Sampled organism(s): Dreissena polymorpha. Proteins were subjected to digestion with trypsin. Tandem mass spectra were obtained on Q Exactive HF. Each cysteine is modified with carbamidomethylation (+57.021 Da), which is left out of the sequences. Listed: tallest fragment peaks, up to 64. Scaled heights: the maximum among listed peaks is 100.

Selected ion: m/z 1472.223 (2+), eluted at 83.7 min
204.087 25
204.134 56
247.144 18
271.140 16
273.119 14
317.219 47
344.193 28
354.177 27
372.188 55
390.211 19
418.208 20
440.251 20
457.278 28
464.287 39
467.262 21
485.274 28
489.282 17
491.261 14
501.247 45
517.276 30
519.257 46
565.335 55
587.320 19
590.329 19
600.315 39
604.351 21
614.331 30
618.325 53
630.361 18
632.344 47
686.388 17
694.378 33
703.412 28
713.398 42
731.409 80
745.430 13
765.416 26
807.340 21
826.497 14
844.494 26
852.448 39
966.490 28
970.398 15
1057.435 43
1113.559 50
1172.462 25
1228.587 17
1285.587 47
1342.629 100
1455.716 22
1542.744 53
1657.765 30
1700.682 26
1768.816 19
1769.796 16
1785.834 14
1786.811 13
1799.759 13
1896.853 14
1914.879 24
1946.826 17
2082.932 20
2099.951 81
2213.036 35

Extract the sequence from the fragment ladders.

Neutral mass 2942.431 Da (precursor m/z 1472.223, 2+).

y ladder, starting at 19.018 for water plus a proton, read from the C-terminus:
y2 204.134: +185.116 = a gap that may be G + K (this step gives no order)
y3 317.219: +113.085 = L/I
y4 464.287: +147.068 = F
y5 565.335: +101.048 = T
y6 694.378: +129.043 = E
y7 765.416: +71.038 = A
y8 852.448: +87.032 = S
y9 966.490: +114.042 = N
y10 1113.559: +147.069 = F
y11 1228.587: +115.028 = D
y 1342.629: +114.042 = a gap consistent with N, or G + G
y 1455.716: +113.087 = L/I
y 1542.744: +87.028 = S
y 1657.765: +115.021 = D
y 1785.834: +128.069 = Q
y 1914.879: +129.045 = E
y 2099.951: +185.072 = a gap that may be A + N, or G + Q (this step gives no order)
y 2213.036: +113.085 = L/I
Between the last y ion and the whole peptide (MH+): 730.40 = an unread stretch

b-ion series, N-terminus onward, starting at 1.007 (a proton):
b 485.274: +484.267 = an unread stretch
b 632.344: +147.070 = F
b 731.409: +99.065 = V
b 844.494: +113.085 = L/I

From these steps alone: [gap 484.267]FVL[gap 185.072]EQDSL[gap 114.042]DFNSAETFL[gap 185.116]. Each L may be isoleucine.

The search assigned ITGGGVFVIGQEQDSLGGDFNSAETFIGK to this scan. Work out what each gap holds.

484.267 Da is ITGGGV, whose residues add up to 484.265.
185.072 Da is GQ, whose residues add up to 185.080.
114.042 Da is GG, whose residues add up to 114.043.
185.116 Da is GK, whose residues add up to 185.116.
Peptide mass: 2942.430 Da (calculated).

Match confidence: firm
Annotation:
204.13: y2
247.14: internal VF
271.14: internal GGGV
273.12: internal NSA
317.22: y3
457.28: a6
464.29: y4
467.26: b6-H2O
485.27: b6
565.34: y5
604.35: a7
614.33: b7-H2O
632.34: b7
694.38: y6
703.41: a8
713.40: b8-H2O
731.41: b8
765.42: y7
844.49: b9
852.45: y8
966.49: y9
1113.56: y10
1228.59: y11
1342.63: y13
1455.72: y14
1542.74: y15
1657.77: y16
1768.82: y17-NH3
1785.83: y17
1896.85: y18-H2O
1914.88: y18
2082.93: y20-NH3
2099.95: y20
2213.04: y21